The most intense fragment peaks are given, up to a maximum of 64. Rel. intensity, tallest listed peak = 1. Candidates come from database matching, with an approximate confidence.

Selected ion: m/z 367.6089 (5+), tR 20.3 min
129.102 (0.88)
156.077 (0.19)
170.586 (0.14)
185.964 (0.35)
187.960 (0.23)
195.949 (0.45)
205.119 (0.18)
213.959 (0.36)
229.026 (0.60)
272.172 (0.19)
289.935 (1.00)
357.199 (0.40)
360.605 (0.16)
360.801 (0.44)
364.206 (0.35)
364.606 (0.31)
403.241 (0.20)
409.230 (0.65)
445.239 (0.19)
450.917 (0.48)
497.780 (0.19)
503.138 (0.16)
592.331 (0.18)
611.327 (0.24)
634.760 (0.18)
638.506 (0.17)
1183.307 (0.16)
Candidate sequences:
1. KIKELKPEQETTPRH [weak, 60%]
Neutral mass: 1833.008 Da
Peak identities:
- y1, 156.077
- y3, 409.230
- y3 2+, 205.119
- y5, 611.327
- precursor-NH3 5+, 364.206

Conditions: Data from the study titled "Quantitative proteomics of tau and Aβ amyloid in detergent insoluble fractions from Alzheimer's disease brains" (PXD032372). The material is from Homo sapiens. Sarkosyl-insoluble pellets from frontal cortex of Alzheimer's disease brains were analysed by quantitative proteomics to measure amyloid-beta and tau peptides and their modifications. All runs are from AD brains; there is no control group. Sample conditions: material: frontal cortex; clinical group: Alzheimer's disease. The protease here was Lys-N. Instrument and fragmentation method: Orbitrap Eclipse, HCD.